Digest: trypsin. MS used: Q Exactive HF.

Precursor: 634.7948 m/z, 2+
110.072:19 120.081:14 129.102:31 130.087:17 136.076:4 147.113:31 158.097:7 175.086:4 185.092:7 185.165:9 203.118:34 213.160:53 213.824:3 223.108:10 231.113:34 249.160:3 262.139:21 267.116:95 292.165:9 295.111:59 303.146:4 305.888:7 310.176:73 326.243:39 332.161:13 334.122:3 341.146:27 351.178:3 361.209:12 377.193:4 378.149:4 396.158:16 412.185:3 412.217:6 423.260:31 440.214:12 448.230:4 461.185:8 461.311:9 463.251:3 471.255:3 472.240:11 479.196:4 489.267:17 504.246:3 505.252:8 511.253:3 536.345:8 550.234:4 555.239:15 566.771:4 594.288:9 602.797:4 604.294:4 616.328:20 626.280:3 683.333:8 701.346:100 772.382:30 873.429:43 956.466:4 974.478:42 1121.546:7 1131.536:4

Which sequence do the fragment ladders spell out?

Charge 2+ and m/z 634.7948 put the neutral mass of the precursor at 1267.575 Da.

y ions, from the C-terminus, starting at water plus a proton (19.018):
y1 147.113: +128.095 = K
y2 262.139: +115.026 = D
y3 361.209: +99.070 = V
y4 489.267: +128.058 = Q
y5 604.294: +115.027 = D
y6 701.346: +97.052 = P
y7 772.382: +71.036 = A
y8 873.429: +101.047 = T
y9 974.478: +101.049 = T
y10 1121.546: +147.068 = F
From the last y ion to the intact peptide (MH+): 147.04 = M(+15.99)

b series (read from the N-terminus; start 1.007, a proton):
b2 295.111: +294.104 = maybe F + M(+15.99), or M + Y; order not shown
b3 396.158: +101.047 = T

M[Oxidation]FTTAPDQVDK, calculated mass 1267.575 Da, is the peptide that was matched.

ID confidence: 99%
Annotated peaks:
120.081  Imm-F
129.102  y1-H2O
130.087  y1-NH3
147.113  y1
231.113  b2-CH4SO
262.139  y2
267.116  a2
295.111  b2
332.161  b3-CH4SO
341.146  int PDQ
351.178  y6²⁺
361.209  y3
378.149  b3-H2O
396.158  b3
412.185  int APDQ
440.214  int PDQV
471.255  y4-H2O
472.240  y4-NH3
479.196  b4-H2O
489.267  y4
504.246  b5-CH4SO
550.234  b5-H2O
555.239  int PDQVD
602.797  precursor-CH4SO²⁺
604.294  y5
626.280  precursor-NH3²⁺
683.333  y6-H2O
701.346  y6
772.382  y7
873.429  y8
956.466  y9-H2O
974.478  y9
1121.546  y10